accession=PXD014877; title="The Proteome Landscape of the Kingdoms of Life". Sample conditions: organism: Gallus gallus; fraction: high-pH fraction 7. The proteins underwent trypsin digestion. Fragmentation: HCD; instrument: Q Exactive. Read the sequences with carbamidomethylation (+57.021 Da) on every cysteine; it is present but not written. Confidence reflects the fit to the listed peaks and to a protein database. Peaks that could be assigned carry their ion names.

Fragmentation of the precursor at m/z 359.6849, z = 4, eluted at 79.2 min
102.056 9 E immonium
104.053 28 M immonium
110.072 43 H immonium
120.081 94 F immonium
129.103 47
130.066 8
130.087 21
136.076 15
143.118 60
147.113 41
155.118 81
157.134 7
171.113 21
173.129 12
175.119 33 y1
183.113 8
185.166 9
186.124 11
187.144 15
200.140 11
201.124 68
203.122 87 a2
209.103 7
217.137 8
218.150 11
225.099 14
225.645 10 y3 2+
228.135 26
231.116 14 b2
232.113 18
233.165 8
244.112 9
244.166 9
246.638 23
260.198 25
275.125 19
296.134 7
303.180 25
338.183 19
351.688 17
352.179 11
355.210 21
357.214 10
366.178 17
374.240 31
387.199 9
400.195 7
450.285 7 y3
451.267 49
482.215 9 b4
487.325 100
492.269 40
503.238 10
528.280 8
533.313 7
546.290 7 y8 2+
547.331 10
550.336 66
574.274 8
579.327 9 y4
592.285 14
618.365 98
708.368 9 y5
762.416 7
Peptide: MVNHFVEEFKR
Estimated confidence: 0.85
Alternatives: none of these, probability 0.15
Modified residues: none
Chemical formula: C65H98N18O17S
Precursor error: +1.9 ppm
Explained intensity: 23%
Cleavages seen: 7 of 10
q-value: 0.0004
Measured neutral mass: 1434.710 Da
Stretches of unproven order: M1-V2, F5-V6, F9-K10